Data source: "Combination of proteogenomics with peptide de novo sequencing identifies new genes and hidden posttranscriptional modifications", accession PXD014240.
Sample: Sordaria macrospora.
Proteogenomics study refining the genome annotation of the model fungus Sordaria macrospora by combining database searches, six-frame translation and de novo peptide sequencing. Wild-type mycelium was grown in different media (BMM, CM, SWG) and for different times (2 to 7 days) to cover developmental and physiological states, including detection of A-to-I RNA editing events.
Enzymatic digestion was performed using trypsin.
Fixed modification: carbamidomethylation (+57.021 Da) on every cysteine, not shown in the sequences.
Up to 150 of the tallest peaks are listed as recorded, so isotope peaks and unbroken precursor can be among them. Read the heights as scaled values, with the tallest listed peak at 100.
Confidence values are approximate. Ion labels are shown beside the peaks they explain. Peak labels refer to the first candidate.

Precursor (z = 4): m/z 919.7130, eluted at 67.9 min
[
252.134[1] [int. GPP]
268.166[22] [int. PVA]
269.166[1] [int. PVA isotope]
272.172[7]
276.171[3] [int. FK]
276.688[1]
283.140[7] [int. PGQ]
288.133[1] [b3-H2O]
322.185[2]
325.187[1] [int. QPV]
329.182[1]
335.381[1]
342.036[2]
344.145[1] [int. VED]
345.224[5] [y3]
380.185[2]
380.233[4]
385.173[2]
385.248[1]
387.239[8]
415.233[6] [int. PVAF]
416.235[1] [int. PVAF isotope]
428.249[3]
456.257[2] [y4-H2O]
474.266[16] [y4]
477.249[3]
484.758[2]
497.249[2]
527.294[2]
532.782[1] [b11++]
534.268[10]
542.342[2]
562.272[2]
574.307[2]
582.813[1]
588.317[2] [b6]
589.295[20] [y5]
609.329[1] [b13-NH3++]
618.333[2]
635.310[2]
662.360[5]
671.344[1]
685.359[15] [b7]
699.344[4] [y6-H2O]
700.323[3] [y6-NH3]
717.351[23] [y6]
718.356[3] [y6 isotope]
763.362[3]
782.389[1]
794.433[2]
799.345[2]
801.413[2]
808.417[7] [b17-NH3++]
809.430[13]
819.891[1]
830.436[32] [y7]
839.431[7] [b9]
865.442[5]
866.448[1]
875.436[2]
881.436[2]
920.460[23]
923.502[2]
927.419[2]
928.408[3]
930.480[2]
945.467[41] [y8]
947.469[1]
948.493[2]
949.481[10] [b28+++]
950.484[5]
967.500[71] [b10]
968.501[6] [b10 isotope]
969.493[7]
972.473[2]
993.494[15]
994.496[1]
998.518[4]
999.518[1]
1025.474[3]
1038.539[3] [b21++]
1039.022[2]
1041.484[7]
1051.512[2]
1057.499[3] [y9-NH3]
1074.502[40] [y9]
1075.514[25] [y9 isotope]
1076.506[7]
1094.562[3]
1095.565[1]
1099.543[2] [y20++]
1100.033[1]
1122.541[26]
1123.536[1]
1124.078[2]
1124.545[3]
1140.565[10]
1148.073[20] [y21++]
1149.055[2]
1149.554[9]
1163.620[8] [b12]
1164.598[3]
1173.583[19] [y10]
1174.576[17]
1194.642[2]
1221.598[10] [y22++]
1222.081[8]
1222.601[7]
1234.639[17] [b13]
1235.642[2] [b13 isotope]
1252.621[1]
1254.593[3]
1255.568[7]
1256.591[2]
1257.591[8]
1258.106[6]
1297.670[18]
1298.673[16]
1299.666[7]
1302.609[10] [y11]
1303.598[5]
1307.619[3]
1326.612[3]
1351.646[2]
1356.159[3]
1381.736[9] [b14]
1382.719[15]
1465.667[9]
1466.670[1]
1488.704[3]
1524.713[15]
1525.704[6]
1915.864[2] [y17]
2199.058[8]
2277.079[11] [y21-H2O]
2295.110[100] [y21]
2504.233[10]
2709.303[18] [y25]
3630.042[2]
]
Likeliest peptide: GTFKGPPPGQPVAFPPGKGEELGQEVEDLQDEVAR
Conf.: very strong
Modified residues: none | Chemical formula: C163H251N43O54 | Calculated monoisotopic mass: 3674.8217 Da | Intensity explained: 58% | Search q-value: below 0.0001 | Order not fixed by the main ion series: G1-P6, P8-G9, P16-K18, G19-E21, L22-Q24, V33-R35